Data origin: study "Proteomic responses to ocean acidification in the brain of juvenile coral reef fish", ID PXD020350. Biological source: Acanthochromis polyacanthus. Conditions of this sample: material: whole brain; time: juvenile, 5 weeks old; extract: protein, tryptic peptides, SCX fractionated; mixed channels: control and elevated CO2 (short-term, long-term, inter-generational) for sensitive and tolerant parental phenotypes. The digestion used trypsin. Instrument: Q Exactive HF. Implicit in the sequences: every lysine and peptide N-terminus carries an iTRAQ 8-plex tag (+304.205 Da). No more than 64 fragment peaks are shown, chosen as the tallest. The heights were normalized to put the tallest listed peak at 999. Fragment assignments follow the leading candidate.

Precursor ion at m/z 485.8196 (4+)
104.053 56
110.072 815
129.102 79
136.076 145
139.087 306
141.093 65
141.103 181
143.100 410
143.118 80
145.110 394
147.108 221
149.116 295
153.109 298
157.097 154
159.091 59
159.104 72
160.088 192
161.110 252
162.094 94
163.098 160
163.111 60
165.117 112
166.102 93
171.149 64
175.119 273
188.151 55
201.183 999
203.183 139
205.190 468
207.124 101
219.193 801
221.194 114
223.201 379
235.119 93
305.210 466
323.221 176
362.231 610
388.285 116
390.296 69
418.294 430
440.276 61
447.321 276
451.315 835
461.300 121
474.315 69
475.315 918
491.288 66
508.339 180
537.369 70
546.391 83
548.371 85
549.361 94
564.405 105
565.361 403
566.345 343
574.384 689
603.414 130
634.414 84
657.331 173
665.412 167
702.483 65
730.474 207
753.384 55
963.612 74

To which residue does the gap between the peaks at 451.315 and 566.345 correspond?
The spacing comes out at 115.030. That corresponds to aspartate (D), residue mass 115.027.

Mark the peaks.
intact tag 305.210
b1 362.231
a2 447.321
y1 451.315
b2 475.315
a3 546.391
y4^2+ 549.361
y2 566.345
b3 574.384
internal-GIK 603.414
y6^2+ 634.414
y3 665.412
a5 702.483
b5 730.474

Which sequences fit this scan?
- GIVVGIKVDK | confident

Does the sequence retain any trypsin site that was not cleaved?
After K7; 1 in total.

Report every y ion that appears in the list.
y1, y2, y3, y4 and y6.

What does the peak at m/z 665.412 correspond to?
The peak at m/z 665.412 is y3: the last 3 residues (VDK), charge 1+.